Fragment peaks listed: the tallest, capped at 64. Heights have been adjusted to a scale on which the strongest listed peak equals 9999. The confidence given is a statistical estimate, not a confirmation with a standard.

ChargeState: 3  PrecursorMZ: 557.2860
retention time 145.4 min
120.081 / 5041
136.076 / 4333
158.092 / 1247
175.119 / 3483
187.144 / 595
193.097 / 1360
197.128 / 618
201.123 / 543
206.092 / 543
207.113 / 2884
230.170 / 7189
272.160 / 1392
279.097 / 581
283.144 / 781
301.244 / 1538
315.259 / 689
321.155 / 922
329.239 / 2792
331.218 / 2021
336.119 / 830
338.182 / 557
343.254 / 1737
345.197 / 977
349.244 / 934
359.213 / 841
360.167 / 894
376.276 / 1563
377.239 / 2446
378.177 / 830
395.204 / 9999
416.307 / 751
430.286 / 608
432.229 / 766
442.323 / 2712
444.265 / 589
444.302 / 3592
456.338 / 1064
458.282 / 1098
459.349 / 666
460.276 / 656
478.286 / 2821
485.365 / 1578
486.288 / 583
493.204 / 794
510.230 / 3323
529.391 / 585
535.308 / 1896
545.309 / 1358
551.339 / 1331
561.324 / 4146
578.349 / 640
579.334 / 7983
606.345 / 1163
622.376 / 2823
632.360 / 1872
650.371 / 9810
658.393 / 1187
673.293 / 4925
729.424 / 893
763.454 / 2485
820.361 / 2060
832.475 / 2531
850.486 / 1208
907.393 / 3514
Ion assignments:
m/z 175.12: y(1) +R
m/z 338.18: y(2) +Y
m/z 395.20: y(3) +G
m/z 510.23: y(4) +D
m/z 673.29: y(5) +Y
m/z 820.36: y(6) +F
m/z 907.39: y(7) +S
m/z 377.24: b(1) +(tmt)-F
m/z 478.29: b(2) +T
m/z 579.33: b(3) +T
m/z 650.37: b(4) +A
m/z 763.45: b(5) +L
m/z 850.49: b(6) +S
m/z 158.09: y(1)-NH3
m/z 321.16: y(2)-NH3
m/z 378.18: y(3)-NH3
m/z 493.20: y(4)-NH3
m/z 460.28: b(2)-H2O
m/z 561.32: b(3)-H2O
m/z 632.36: b(4)-H2O
m/z 832.48: b(6)-H2O
m/z 349.24: a(1)
m/z 551.34: a(3)
m/z 622.38: a(4)
m/z 201.12: internal LS
m/z 272.16: internal ALS
m/z 279.10: internal YD
m/z 336.12: internal YDG
m/z 120.08: Imm-F
m/z 136.08: Imm-Y
m/z 230.17: intact tag
Proposed sequence: (tmt)-FTTALSFYDGYR, probability 99%
Mods: a TMT 6/10/11-plex tag on the N-terminus
Elemental formula: C76[13C]4H113N16[15N]O22
Explained intensity: 69%
Cleavages seen: 11 of 11
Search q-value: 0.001
Observed mass: 1668.836 Da
Cleavage: one end was not made by the enzyme

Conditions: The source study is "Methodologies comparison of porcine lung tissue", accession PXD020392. Sample from Sus scrofa domesticus. Digest: trypsin. Acquisition details: instrument Orbitrap Fusion Lumos, fragmentation HCD.